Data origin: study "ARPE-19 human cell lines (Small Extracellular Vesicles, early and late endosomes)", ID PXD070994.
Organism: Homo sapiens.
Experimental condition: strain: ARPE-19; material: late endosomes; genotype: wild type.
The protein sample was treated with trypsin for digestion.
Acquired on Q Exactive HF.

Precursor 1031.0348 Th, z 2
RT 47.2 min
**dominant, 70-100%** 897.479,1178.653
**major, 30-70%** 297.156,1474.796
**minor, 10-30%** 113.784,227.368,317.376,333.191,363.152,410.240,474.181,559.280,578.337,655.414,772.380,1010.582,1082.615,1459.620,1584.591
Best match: ISEEQPAQPALPIQPEGTR 0.90
Modifications: none; Molecular formula: C89H145N25O31; Share of listed intensity explained: 71%; Backbone bonds with an ion: 6 of 18; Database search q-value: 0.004; Species: Homo sapiens; Precursor neutral mass: 2060.055 Da; Residues whose order the peaks leave open: I1-Q5, P6-Q8, P9-A10, P12-Q14, P15-E16, G17-R19
Explained peaks: [(333.191, "y3+ +GTR"), (559.280, "y5+ +PE"), (897.479, "y8+ +PIQ"), (1010.582, "y9+ +L"), (1178.653, "y11+ +PA"), (1474.796, "y14+ +PAQ"), (297.156, "int(QPA)"), (410.240, "int(QPAL)"), (474.181, "int(SEEQ)")]